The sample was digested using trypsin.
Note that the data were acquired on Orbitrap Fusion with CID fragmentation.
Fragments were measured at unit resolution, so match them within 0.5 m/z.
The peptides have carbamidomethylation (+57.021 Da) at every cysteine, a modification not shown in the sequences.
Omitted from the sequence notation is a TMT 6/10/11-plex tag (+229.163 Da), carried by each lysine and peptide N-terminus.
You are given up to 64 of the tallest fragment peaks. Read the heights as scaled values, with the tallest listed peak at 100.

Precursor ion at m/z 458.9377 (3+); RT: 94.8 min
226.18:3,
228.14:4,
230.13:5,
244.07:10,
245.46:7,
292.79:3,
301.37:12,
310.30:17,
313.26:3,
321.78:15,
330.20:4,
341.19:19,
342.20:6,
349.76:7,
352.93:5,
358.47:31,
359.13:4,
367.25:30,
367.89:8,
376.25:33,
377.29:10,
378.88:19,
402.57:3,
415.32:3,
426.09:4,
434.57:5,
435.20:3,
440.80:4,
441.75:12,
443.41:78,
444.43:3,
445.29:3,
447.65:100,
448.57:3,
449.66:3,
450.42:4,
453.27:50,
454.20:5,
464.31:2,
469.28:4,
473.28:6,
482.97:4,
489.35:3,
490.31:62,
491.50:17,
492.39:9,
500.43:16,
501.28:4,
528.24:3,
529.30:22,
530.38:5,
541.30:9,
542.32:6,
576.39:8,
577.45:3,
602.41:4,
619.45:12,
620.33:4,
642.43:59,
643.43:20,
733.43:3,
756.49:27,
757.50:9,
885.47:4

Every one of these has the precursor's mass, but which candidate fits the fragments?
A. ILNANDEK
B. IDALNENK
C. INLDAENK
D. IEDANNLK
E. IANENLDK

B. Totals of matched b and y ions: 4 for A, 11 for B, 7 for C, 4 for D and 3 for E.

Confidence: 0.99
Assigned peaks:
310.30: y3²⁺
321.78: b4²⁺
367.25: y4²⁺
376.25: y1
377.29: y1 iso1
378.88: b5²⁺
443.41: b6²⁺
453.27: prec-H2O³⁺
473.28: y2-NH3
490.31: y2
491.50: y2 iso1
500.43: b7²⁺
529.30: b3
530.38: b3 iso1
619.45: y3
620.33: y3 iso1
642.43: b4
643.43: b4 iso1
733.43: y4
756.49: b5
757.50: b5 iso1
885.47: b6